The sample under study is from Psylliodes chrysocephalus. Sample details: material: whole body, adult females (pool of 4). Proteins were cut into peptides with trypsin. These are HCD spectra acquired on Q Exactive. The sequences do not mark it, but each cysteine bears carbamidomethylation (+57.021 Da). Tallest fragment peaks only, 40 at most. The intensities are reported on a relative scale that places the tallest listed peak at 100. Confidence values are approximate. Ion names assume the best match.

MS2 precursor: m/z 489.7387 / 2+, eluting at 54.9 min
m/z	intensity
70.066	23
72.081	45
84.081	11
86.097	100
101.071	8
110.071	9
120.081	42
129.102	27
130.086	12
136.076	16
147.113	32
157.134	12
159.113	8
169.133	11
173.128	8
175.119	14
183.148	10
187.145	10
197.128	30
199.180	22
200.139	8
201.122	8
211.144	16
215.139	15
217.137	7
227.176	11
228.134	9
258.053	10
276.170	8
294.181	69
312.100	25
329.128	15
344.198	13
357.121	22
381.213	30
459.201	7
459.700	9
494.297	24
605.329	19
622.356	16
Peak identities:
| m/z | ion |
|---|---|
| 147.11 | y1+ +K |
| 294.18 | y2+ +F |
| 381.21 | y3+ +S |
| 494.30 | y4+ +L |
| 622.36 | y5+ +Q |
| 258.05 | b2+ +CN(-17.03) |
| 357.12 | b3+ +V |
| 129.10 | y1-H2O+ |
| 130.09 | y1-NH3+ |
| 276.17 | y2-H2O+ |
| 605.33 | y5-NH3+ |
| 329.13 | a3+ |
| 173.13 | int(LS-CO) |
| 200.14 | int(VQ-CO) |
| 201.12 | int(LS) |
| 228.13 | int(VQ) |
| 72.08 | immonium V |
| 84.08 | immonium K-NH3 |
| 86.10 | immonium L/I |
| 101.07 | immonium Q |
| 120.08 | immonium F |
ID: CN(-17.03)VQLSFK
Assignment confidence: likely, 70%
Not ruled out: other [long shot, 30%]
Measured neutral mass: 977.463 Da